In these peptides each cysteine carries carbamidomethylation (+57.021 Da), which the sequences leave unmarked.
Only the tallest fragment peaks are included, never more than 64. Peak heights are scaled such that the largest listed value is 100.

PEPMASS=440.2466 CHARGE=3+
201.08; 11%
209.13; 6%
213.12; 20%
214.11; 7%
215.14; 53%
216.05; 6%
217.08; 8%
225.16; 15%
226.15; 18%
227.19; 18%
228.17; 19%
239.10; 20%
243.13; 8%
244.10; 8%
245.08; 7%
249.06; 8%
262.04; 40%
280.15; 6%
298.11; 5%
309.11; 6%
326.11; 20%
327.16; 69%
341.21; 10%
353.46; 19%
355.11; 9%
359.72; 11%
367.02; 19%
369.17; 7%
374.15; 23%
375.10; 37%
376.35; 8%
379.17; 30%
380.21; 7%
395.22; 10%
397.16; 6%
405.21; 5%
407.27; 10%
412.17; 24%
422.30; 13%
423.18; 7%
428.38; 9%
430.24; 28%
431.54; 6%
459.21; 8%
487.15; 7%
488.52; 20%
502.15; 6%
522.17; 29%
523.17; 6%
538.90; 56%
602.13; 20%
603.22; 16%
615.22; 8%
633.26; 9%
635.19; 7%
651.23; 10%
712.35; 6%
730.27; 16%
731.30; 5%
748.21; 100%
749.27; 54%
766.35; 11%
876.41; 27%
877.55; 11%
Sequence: ELTVKPEFIDK (almost certain)
Formula: C61H99N13O19; Calculated monoisotopic mass: 1317.7180 Da; Precursor error: -0.0 ppm; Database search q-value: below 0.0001; Organism: Bacillus subtilis; Neutral mass: 1317.718 Da; Stretches of unproven order: E1-L2, D10-K11
Fragment matches: y6 748.21 | y9^2 538.90 | y6 M+1 749.27 | a2 215.14 | y2 262.04 | y3 375.10 | y4 522.17 | y7 876.41 | y8^2 488.52 | y7 M+1 877.55 | y5 651.23 | y5-18 633.26 | b2 243.13 | y4 M+1 523.17

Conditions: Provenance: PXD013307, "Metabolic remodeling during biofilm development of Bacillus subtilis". The sample derives from Bacillus subtilis subsp. subtilis NCIB 3610 = ATCC 6051 = DSM 10. Recorded for this sample: strain: NCIB 3610; material: pellicle biofilm cells; time: 28 h. The peptides result from digestion with trypsin. These are HCD spectra. Fragment m/z values are accurate only to about 0.5.